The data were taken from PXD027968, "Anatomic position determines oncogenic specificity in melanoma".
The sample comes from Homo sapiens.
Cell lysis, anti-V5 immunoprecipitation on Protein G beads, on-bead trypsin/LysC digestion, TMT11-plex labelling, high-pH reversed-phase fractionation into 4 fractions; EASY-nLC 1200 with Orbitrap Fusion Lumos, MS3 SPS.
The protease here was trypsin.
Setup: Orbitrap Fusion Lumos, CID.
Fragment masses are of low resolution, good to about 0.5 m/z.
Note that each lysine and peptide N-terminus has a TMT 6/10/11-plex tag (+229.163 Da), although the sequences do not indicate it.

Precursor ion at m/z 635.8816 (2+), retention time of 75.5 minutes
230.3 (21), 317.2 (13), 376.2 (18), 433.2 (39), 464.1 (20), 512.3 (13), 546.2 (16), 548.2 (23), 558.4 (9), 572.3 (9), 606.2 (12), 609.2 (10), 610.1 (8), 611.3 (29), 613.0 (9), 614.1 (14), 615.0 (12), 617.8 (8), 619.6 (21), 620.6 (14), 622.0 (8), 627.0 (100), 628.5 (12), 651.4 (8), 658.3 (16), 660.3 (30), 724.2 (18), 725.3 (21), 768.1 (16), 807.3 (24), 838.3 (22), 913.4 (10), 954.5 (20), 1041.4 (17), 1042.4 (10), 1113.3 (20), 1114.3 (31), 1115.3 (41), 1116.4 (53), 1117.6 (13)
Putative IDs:
- SFFNLGK - 99%
Theoretical neutral mass: 1269.7487 Da
Share of listed intensity explained: 44%
Backbone bonds with an ion: 6 of 6
Ion assignments:
| m/z | ion |
|---|---|
| 627.0 | parent-18^2 |
| 433.2 | y(2) |
| 660.3 | y(4) |
| 611.3 | b(3) |
| 807.3 | y(5) |
| 838.3 | b(5) |
| 725.3 | b(4) |
| 464.1 | b(2) |
| 954.5 | y(6) |
| 376.2 | y(1) |
| 546.2 | y(3) |
| 317.2 | b(1) |